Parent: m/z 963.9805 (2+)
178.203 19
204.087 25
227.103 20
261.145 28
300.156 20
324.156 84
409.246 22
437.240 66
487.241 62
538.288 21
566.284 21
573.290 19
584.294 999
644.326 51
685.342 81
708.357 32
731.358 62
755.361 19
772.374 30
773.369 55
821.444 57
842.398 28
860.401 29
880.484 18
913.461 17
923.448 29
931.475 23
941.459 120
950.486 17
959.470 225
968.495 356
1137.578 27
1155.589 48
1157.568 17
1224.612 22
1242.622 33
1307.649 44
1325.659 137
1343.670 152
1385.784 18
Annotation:
internal PE 227.103
y2 261.145
internal PPE 324.156
internal PPEI 437.240
y4 487.241
y5-H2O 566.284
b5 573.290
y5 584.294
b6 644.326
y6 685.342
b7-H2O 755.361
y7 772.374
b7 773.369
b8-H2O 842.398
b8 860.401
a9 931.475
b9-H2O 941.459
y9-H2O 950.486
b9 959.470
y9 968.495
b11-H2O 1137.578
b11 1155.589
b12-H2O 1224.612
b12 1242.622
b13-H2O 1325.659
b13 1343.670
Sequence: EVSKEAESVPVSTPPEIE
Confidence: confident, 99%
Lower-ranked matches: n/a
Error: -0.3 ppm
Explained intensity: 87%
Backbone bonds with an ion: 10 of 17
From protein: Uncharacterized protein (LOC112275815, A9SVQ5)
Neutral mass: 1925.946 Da

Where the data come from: The sample was prepared from Physcomitrium patens. Experimental condition: material: gametophore; extract: endogenous peptides. Take into account that no protease digestion was applied to these peptides. For these measurements the instrument was Q Exactive HF and fragmentation was done by HCD.